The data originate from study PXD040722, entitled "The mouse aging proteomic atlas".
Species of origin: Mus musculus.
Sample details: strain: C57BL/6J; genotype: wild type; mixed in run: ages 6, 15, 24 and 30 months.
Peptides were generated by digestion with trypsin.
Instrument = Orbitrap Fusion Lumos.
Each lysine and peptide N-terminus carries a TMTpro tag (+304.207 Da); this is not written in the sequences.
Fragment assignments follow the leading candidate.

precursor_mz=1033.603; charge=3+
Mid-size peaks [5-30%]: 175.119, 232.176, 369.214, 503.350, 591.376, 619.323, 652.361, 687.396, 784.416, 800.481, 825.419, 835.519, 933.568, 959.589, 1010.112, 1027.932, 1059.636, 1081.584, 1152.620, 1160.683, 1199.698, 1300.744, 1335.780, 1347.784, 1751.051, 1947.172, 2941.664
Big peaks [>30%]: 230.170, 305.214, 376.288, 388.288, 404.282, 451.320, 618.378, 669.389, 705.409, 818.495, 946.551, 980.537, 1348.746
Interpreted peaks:
451.320 → y1+ +K
669.389 → y2+ +W[Dioxidation]
784.416 → y3+ +D
980.537 → y5+ +PV
1081.584 → y6+ +T
1152.620 → y7+ +A
1348.746 → y9+ +PV
404.282 → b1+ +V
503.350 → b2+ +V
618.378 → b3+ +D
705.409 → b4+ +S
818.495 → b5+ +L
946.551 → b6+ +Q
1059.636 → b7+ +L
1160.683 → b8+ +T
1751.051 → b11+ +GTK
1947.172 → b13+ +PV
652.361 → y2-NH3+
687.396 → b4-H2O+
800.481 → b5-H2O+
1199.698 → b9-H2O+
1300.744 → b10-H2O+
376.288 → a1+
1027.932 → precursor-NH3+++
369.214 → int(PVAT)
591.376 → int(GTK)
305.214 → intact tag
Top candidate: VVDSLQLTGTKPVATPVDW[Dioxidation]K
Confidence: 0.90
Alternative assignments: -
Chemical formula: C122[13C]21H235N27[15N]6O41; Intensity explained: 80%; Backbone bonds with an ion: 15 of 19; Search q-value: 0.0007; Protein's organism: Mus musculus; Precursor neutral mass: 3097.787 Da; Residues the ladder does not order: G9-K11, P12-V13, P16-V17